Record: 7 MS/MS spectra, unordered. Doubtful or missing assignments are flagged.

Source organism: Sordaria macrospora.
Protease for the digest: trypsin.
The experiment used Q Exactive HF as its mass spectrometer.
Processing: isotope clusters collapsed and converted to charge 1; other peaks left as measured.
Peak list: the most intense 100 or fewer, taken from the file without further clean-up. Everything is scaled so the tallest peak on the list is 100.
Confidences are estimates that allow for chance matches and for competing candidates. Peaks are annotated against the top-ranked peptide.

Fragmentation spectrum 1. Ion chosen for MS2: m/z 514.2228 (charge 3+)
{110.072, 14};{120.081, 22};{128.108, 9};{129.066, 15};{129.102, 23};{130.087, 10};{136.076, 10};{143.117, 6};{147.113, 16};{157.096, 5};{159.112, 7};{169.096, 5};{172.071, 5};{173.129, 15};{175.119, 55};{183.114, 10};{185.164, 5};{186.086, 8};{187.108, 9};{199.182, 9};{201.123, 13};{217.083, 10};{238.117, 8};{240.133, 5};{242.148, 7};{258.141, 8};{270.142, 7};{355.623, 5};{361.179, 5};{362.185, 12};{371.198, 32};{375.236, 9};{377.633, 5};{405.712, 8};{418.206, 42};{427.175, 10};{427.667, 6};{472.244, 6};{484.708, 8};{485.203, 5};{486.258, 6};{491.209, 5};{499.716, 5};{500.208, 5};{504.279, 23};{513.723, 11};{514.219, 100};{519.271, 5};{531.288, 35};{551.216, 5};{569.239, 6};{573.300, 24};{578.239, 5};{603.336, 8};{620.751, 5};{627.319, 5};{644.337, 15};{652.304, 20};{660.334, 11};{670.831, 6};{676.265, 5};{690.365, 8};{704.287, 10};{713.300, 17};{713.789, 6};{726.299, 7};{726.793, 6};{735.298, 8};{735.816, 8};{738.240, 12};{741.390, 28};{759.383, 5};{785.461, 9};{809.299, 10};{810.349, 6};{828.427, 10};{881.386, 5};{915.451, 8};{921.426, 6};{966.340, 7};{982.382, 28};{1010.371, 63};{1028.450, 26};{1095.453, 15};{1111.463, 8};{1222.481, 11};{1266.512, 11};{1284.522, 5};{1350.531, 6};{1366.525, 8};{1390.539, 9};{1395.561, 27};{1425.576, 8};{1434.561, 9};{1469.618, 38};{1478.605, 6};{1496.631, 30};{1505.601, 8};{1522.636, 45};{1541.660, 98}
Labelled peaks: 175.119 [y1 +R], 361.179 [y3 +GE], 418.206 [y4 +G], 531.288 [y5 +I], 660.334 [y6 +E], 1284.522 [y12], 1469.618 [y14 +GQ], 735.298 [y14²⁺], 129.066 [b2 +AG], 1010.371 [b10], 1366.525 [b14], 741.390 [y7-H2O], 371.198 [y7-H2O²⁺], 569.239 [y11-H2O²⁺], 1266.512 [y12-H2O], 1395.561 [y13-NH3], 726.299 [y14-H2O²⁺], 982.382 [a10]
Candidate peptides: {"AGQEEGATVEIGGER and a calcium ion in place of two protons (+37.947 Da), position not fixed by the fragments": "fairly high"}

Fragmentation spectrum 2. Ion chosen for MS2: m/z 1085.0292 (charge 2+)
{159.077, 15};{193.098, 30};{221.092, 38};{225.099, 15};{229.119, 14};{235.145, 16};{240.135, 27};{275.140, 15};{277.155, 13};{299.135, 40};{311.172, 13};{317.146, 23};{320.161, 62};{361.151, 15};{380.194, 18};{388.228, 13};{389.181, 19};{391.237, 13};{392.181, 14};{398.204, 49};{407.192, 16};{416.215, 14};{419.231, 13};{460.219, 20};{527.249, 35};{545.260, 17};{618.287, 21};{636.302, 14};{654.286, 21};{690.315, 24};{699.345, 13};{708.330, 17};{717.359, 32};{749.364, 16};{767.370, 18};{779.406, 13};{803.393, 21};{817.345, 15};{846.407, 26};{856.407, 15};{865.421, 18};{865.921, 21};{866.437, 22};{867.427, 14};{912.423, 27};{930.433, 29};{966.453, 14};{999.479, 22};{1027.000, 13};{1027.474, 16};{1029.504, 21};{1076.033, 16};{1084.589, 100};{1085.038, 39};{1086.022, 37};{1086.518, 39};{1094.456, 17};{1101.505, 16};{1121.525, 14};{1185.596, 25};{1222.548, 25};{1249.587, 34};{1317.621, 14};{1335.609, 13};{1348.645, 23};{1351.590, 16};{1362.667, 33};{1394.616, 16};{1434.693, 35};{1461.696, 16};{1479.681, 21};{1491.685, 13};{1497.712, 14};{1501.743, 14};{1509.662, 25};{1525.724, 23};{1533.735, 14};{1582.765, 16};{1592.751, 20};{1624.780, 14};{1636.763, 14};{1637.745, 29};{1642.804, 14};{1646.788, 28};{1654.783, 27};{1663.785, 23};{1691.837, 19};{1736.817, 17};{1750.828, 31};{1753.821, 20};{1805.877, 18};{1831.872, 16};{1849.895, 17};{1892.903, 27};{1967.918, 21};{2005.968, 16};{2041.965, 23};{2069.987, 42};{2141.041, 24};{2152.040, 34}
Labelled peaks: none made
Candidate peptides: no reliable match

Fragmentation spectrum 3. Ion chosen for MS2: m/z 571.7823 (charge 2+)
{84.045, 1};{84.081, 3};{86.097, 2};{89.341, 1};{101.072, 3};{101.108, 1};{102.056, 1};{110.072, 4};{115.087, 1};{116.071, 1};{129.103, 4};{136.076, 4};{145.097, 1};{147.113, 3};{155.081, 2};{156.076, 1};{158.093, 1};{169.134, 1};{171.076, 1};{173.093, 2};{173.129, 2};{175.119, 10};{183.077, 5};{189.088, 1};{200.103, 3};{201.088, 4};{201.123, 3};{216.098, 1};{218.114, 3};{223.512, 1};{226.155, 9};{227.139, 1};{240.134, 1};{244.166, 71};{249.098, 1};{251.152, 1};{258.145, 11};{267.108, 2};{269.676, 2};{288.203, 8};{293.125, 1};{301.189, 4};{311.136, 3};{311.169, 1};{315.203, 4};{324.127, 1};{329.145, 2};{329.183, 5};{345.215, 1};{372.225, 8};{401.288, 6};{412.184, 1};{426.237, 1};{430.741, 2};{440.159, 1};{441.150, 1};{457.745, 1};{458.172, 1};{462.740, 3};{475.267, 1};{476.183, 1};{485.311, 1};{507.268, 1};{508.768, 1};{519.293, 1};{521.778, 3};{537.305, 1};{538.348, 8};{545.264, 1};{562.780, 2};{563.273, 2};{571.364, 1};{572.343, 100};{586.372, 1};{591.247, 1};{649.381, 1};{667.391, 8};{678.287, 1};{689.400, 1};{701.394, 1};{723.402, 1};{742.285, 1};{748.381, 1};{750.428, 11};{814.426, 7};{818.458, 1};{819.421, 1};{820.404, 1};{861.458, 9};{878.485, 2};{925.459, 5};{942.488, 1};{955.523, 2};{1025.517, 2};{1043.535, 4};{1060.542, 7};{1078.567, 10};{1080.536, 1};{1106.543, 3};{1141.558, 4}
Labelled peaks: 175.119 [y1 +R], 288.203 [y2 +L], 401.288 [y3 +I], 538.348 [y4 +H], 269.676 [y4²⁺], 667.391 [y5 +E], 814.426 [y6 +M[+15.9949]], 942.488 [y7 +Q], 507.268 [y8²⁺ +A], 201.088 [b2 +[+27.9949]-TA], 329.145 [b3 +Q], 476.183 [b4 +M[+15.9949]], 742.285 [b6 +EH], 158.093 [y1-NH3], 649.381 [y5-H2O], 750.428 [y6-CH4SO], 878.485 [y7-CH4SO], 925.459 [y7-NH3], 462.740 [y7-H2O²⁺], 475.267 [y8-CH4SO²⁺], 183.077 [b2-H2O], 311.136 [b3-H2O], 412.184 [b4-CH4SO], 458.172 [b4-H2O], 678.287 [b6-CH4SO], 102.056 [a1], 173.093 [a2], 562.780 [prec-H2O²⁺], 563.273 [prec-NH3²⁺], 84.045 [imm(E-H2O)], 86.097 [imm(L/I)], 101.072 [imm(Q)], 110.072 [imm(H)]
Candidate peptides: {"[+27.9949]-TAQM[+15.9949]EHILR": "medium", "T[+27.9949]AQM[+15.9949]EHILR": "very low"}

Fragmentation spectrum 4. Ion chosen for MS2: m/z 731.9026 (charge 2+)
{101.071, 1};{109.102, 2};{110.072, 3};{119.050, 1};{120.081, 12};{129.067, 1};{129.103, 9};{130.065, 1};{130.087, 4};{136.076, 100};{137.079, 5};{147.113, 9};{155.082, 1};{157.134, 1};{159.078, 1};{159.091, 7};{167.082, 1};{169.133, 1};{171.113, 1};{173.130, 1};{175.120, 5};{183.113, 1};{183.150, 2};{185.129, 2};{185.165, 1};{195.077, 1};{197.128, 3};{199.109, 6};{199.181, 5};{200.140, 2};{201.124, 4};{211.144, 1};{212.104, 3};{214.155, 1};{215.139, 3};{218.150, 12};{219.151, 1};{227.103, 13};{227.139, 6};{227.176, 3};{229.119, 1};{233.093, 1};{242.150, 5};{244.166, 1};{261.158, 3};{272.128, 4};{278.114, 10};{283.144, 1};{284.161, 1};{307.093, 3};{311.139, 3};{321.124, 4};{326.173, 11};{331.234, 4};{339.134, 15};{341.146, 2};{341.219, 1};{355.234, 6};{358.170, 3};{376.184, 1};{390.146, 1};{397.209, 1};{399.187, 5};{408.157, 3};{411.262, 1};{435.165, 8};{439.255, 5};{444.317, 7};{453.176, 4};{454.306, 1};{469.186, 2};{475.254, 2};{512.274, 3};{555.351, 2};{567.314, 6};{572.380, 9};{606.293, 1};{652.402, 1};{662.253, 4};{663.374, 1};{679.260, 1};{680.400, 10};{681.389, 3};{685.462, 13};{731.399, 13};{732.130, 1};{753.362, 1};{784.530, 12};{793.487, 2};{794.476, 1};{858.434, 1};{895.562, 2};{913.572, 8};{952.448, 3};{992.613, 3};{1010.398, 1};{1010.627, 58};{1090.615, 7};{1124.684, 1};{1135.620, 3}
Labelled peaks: 147.113 [y1 +K], 218.150 [y2 +A], 331.234 [y3 +I], 444.317 [y4 +L], 572.380 [y5 +Q], 685.462 [y6 +I], 784.530 [y7 +V], 913.572 [y8 +E], 1010.627 [y9 +P], 339.134 [b2 +[+27.9949]-FY], 453.176 [b3 +N], 129.103 [y1-H2O], 130.087 [y1-NH3], 200.140 [y2-H2O], 201.124 [y2-NH3], 555.351 [y5-NH3], 895.562 [y8-H2O], 992.613 [y9-H2O], 321.124 [b2-H2O], 435.165 [b3-H2O], 662.253 [b5-NH3], 311.139 [a2], 157.134 [int IA-CO], 185.129 [int IA], 199.109 [int PE-CO], 199.181 [int LI-CO], 212.104 [int NP], 214.155 [int IQ-CO], 227.103 [int PE], 227.176 [int LI], 229.119 [int EV], 242.150 [int IQ], 278.114 [int YN], 326.173 [int PEV], 341.146 [int NPE], 341.219 [int VIQ], 355.234 [int IQL], 439.255 [int PEVI], 454.306 [int VIQL], 567.314 [int PEVIQ], 680.400 [int PEVIQL], 101.071 [imm(Q)], 120.081 [imm(F)], 136.076 [imm(Y)], 137.079 [imm(Y)+i]
Candidate peptides: {"[+27.9949]-FYNPEVIQLIAK": "medium"}

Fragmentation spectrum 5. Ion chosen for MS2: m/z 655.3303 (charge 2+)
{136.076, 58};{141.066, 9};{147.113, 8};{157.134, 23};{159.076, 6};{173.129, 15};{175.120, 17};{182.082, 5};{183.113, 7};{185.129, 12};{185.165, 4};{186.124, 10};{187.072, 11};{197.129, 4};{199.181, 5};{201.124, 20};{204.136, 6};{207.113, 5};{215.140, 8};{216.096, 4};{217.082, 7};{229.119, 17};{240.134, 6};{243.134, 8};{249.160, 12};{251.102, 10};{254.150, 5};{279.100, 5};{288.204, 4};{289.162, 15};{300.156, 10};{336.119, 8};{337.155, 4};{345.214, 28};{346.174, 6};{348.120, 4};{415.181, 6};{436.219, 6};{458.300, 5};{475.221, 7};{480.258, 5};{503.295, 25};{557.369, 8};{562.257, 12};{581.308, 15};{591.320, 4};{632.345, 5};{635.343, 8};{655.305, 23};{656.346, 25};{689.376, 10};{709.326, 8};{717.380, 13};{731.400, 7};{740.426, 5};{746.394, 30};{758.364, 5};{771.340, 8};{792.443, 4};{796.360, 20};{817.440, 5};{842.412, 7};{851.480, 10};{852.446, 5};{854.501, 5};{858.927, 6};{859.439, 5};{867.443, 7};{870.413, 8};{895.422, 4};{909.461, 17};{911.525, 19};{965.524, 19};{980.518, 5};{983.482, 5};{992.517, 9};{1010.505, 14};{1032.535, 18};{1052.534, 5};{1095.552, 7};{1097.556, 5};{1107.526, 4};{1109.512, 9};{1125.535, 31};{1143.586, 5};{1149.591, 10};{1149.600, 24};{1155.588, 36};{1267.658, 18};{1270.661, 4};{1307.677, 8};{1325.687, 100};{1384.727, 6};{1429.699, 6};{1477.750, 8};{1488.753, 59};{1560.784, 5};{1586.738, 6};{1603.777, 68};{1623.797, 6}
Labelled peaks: 175.120 [y1 +R], 289.162 [y2 +N], 475.221 [y4 +AD], 562.257 [y5 +S], 709.326 [y6 +F], 796.360 [y7 +S], 895.422 [y8 +V], 1095.552 [y10 +LS]
Candidate peptides: {"DVLSVSFSADNR": "fairly high"}
Share of listed intensity explained: 7%
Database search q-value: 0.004

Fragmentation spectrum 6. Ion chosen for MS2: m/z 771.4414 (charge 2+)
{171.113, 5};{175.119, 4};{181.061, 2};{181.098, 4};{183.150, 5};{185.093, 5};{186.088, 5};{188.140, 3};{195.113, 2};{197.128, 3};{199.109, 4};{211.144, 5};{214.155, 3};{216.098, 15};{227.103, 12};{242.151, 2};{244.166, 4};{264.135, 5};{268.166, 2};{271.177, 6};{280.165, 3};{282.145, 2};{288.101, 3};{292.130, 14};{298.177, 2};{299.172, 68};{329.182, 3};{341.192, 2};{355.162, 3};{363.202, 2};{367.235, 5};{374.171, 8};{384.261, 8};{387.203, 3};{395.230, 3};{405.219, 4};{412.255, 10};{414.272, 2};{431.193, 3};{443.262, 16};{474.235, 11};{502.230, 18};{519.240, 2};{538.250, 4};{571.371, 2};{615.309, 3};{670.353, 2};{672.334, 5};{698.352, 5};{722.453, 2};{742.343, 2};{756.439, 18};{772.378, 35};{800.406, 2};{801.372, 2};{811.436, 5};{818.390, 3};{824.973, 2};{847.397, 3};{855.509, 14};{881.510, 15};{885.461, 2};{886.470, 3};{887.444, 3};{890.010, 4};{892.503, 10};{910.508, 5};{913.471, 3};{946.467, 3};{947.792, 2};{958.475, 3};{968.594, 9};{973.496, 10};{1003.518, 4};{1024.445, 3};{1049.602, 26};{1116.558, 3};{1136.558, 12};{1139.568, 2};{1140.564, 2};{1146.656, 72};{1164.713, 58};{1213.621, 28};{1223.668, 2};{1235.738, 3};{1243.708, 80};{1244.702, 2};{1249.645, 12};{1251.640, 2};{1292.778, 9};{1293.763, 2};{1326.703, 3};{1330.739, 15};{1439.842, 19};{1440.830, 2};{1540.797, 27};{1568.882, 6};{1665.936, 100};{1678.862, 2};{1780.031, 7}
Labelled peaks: 244.166 [y2 +PK], 414.272 [y4 +IG], 881.510 [y8], 1049.602 [y10 +PA], 1146.656 [y11 +P], 1243.708 [y12 +P], 1330.739 [y13 +S], 211.144 [b2 +LP], 298.177 [b3 +S], 395.230 [b4 +P], 886.470 [b9], 280.165 [b3-H2O], 1223.668 [b12-NH3], 183.150 [a2], 367.235 [a4], 264.135 [int PSP-H2O], 268.166 [int IGP], 282.145 [int PSP], 299.172 [int QIG], 363.202 [int PPPA], 412.255 [int IQIG], 1244.702 [y12+i]
Candidate peptides: {"LPSPPPAPEIQIGPK isolated at M+1": "high"}
Share of listed intensity explained: 34%
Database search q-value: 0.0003

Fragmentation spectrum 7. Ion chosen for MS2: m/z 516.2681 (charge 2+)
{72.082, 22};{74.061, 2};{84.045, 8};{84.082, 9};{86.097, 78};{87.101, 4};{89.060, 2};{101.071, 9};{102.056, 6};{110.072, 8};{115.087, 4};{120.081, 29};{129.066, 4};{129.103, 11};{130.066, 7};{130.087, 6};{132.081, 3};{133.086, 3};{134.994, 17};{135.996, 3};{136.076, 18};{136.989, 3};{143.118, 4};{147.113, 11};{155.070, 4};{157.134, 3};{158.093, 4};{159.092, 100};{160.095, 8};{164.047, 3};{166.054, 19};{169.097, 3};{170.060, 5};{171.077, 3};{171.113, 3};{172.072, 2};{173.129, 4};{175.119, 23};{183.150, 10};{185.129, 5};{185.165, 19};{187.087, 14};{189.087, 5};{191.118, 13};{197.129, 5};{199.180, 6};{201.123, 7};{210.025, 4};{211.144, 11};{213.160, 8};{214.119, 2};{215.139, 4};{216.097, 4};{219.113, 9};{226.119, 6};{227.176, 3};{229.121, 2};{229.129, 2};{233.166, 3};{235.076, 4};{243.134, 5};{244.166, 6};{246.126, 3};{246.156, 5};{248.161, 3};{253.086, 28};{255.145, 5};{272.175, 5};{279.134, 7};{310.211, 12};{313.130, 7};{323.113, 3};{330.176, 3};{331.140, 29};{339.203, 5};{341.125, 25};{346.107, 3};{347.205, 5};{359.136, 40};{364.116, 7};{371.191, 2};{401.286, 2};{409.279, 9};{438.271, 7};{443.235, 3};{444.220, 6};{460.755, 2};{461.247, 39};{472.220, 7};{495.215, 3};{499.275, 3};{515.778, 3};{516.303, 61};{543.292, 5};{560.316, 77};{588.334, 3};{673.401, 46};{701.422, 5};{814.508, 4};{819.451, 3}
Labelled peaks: 175.119 [y1 +R], 246.156 [y2 +A], 347.205 [y3 +T], 461.247 [y4 +N], 560.316 [y5 +V], 673.401 [y6 +L], 359.136 [b3 +[+27.9949]-GSW], 472.220 [b4 +L], 158.093 [y1-NH3], 229.129 [y2-NH3], 330.176 [y3-NH3], 443.235 [y4-H2O], 444.220 [y4-NH3], 543.292 [y5-NH3], 341.125 [b3-H2O], 331.140 [a3], 185.165 [int LV-CO], 213.160 [int LV], 214.119 [int VN], 216.097 [int NT], 72.082 [imm(V)], 74.061 [imm(T)], 86.097 [imm(L/I)], 159.092 [imm(W)], 87.101 [imm(L/I)+i], 160.095 [imm(W)+i]
Candidate peptides: {"[+27.9949]-GSWLVNTAR": "medium", "GS[+27.9949]WLVNTAR": "very low"}